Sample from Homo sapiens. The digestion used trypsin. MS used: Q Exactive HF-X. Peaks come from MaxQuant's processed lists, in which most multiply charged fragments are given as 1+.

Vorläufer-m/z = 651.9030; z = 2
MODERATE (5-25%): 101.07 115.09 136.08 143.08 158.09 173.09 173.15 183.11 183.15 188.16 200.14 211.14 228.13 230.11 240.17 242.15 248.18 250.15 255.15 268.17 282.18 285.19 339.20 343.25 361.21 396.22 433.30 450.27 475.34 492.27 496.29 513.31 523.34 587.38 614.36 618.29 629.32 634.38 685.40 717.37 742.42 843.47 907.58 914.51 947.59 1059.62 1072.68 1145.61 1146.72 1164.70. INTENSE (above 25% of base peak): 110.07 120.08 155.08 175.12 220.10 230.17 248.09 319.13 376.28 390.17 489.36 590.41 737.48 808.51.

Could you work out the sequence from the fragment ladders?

Converting the precursor at m/z 651.9030 (2+) to neutral mass gives 1301.791 Da.

y-ion series, C-terminus onward, starting at 19.018 (water plus a proton):
y1 376.28: +357.26 = K(+229.16)
y2 489.36: +113.08 = L/I
y3 590.41: +101.05 = T
y4 737.48: +147.07 = F
y5 808.51: +71.03 = A
y6 907.58: +99.07 = V
Delta (MH+ - last y): 395.22 = unidentified residues

b-ion series, N-terminus onward, starting at 1.007 (a proton):
b2 155.08: +154.07 = possibly G + P (order not shown)
b3 268.17: +113.09 = L/I
b4 396.22: +128.05 = Q

Putting the steps together: <gap 154.07>LQVAFTLK[+229.1629]. This is not a full sequence. I and L are not distinguished.

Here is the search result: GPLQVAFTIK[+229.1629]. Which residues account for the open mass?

The gap of 154.07 is GP, calculated 154.074.
Peptide mass: 1301.791 Da (calculated).

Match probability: 99%
Peak assignments:
* 101.07 = Q immonium
* 120.08 = F immonium
* 155.08 = b2
* 230.17 = intact tag
* 240.17 = a3
* 250.15 = b3-H2O
* 268.17 = b3
* 339.20 = int. PLQ
* 376.28 = y1
* 396.22 = b4
* 489.36 = y2
* 590.41 = y3
* 737.48 = y4
* 808.51 = y5
* 907.58 = y6